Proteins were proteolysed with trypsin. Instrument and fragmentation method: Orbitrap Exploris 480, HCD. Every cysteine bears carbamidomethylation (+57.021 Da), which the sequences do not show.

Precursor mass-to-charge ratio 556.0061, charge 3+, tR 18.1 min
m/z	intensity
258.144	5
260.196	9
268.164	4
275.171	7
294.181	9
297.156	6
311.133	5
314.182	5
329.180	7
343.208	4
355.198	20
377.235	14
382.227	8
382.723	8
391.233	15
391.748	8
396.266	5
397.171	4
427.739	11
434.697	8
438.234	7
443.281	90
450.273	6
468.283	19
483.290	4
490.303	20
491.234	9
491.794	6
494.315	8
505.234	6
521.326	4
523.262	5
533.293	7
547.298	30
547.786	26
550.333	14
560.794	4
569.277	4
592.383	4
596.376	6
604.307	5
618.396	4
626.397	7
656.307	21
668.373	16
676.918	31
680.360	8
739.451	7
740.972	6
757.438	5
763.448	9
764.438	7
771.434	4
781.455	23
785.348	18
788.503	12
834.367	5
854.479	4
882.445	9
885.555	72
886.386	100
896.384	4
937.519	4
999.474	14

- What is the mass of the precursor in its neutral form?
  The calculation (m/z − 1.00728) × 3 returns 1664.996 Da.

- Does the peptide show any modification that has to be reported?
  No, none.

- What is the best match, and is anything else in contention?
  NAKPEKIPGLKPVFK - 99%

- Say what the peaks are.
  - int EK, 258.144
- int IPG, 268.164
- y2, 294.181
- b3-NH3, 297.156
- b3, 314.182
- int KPE, 355.198
- b7-H2O(2+), 382.227
- b7-NH3(2+), 382.723
- b7(2+), 391.233
- y8(2+), 443.281
- int PEKI, 468.283
- int KPEK, 483.290
- y4, 490.303
- y13(3+), 494.315
- precursor-NH3(3+), 550.333
- int PGLKPV, 592.383
- y5, 618.396
- b6, 668.373
- y12(2+), 676.918
- y13(2+), 740.972
- b7-H2O, 763.448
- b7-NH3, 764.438
- b7, 781.455
- y7, 788.503
- y8, 885.555
Looks chimeric with: LLTESMYQK [z=2] - y2 275.171, y3 438.234, y4 569.277, y5 656.307, y6 785.348